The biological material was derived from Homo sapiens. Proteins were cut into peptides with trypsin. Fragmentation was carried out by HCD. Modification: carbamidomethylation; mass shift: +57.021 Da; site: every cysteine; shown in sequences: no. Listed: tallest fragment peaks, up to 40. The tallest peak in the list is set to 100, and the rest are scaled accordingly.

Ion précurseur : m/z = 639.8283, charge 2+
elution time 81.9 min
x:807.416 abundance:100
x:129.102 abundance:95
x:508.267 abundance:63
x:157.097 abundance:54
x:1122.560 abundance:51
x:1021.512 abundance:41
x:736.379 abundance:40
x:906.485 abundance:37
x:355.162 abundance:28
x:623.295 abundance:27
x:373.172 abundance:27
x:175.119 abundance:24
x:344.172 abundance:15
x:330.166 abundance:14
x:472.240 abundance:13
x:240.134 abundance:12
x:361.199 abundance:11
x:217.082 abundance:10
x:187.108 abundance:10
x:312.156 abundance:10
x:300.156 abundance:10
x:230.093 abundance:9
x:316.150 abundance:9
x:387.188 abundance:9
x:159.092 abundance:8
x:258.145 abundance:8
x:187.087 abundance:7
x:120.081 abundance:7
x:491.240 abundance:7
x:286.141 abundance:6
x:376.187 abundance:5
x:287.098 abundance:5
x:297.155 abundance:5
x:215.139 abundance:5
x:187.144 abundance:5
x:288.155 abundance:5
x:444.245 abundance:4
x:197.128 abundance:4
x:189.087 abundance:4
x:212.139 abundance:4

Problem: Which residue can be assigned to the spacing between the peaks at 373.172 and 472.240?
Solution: Here the gap is 99.068, a match for valine (V) with its residue mass of 99.068.

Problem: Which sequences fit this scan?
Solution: (+43.01)-ITDVALDFWR
Assignment confidence: 0.99
Runners-up: none

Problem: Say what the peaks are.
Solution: {"807.42": "y6", "129.10": "a1", "508.27": "y3", "157.10": "b1", "1122.56": "y9", "1021.51": "y8", "736.38": "y5", "906.49": "y7", "355.16": "b3-H2O", "623.30": "y4", "373.17": "b3", "175.12": "y1", "344.17": "y2-NH3", "472.24": "b4", "240.13": "b2-H2O", "361.20": "y2", "217.08": "int. TD", "300.16": "int. ALD", "316.15": "int. TDV", "387.19": "int. TDVA", "159.09": "immonium W", "258.15": "b2", "120.08": "immonium F", "491.24": "y3-NH3", "286.14": "int. DVA", "376.19": "int. LDF", "444.25": "a4", "189.09": "int. TD-CO"}

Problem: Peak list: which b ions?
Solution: b1, b2, b3 and b4.

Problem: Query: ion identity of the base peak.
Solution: m/z: 807.416 | Ion: y6 | Description: the last 6 residues (ALDFWR), charge 1+